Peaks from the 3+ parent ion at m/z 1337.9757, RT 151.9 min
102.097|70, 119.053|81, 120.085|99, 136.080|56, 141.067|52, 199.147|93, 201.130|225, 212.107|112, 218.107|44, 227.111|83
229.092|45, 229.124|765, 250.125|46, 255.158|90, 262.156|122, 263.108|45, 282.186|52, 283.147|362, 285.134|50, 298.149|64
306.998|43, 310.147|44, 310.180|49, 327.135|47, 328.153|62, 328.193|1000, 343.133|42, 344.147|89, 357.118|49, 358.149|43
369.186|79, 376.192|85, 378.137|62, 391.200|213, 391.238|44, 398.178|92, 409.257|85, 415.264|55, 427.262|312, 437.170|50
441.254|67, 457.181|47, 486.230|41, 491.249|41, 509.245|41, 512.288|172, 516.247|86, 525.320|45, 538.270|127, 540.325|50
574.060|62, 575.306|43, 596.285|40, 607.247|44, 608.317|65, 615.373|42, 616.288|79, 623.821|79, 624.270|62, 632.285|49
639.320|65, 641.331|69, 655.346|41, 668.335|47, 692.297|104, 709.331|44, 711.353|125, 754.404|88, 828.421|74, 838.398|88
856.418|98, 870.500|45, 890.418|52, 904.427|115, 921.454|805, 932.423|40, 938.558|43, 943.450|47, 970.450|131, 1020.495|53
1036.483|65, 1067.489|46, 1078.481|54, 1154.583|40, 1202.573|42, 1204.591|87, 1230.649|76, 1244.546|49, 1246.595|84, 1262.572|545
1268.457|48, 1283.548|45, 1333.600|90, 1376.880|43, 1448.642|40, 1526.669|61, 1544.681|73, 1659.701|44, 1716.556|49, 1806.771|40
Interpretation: EVVVPETLANTENYIFDLSAFDPNAPEDPNATFESR - 90%
Calculated monoisotopic mass: 4010.8698 Da
Mass error: +8.8 ppm
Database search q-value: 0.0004
Measured neutral mass: 4010.905 Da
Assigned peaks: imm F = 120.085, imm Y = 136.080, internal-VV = 199.147, a2 = 201.130, internal-PN = 212.107, b2 = 229.124, y2 = 262.156, internal-FD = 263.108, internal-PNA = 283.147, internal-APE = 298.149, internal-PET-H2O = 310.147, b3-H2O = 310.180, internal-DPN = 327.135, internal-PET = 328.153, b3 = 328.193, internal-IFD = 376.192, y3 = 391.200, internal-DPNA = 398.178, b4-H2O = 409.257, b4 = 427.262, internal-PNAPE = 509.245, y4 = 538.270, internal-PNAPED = 624.270, y5 = 639.320, b7 = 754.404, y8-NH3 = 904.427, y8 = 921.454, b9 = 938.558, y9 = 1036.483, y11-H2O = 1244.546, y11 = 1262.572, y12 = 1333.600, y14-H2O = 1526.669, y14 = 1544.681, y15 = 1659.701, y16 = 1806.771

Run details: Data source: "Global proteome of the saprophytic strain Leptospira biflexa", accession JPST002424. Leptospira biflexa cell proteins separated by SDS-PAGE; lanes cut into sections, in-gel digested, analysed by LC-MS/MS on a Q Exactive. Sample conditions: organism: Leptospira biflexa; strain: serovar Patoc strain Patoc 1 (Paris); fraction: gel section 9. Digestion of the proteins employed trypsin. The instrument in this experiment was Q Exactive.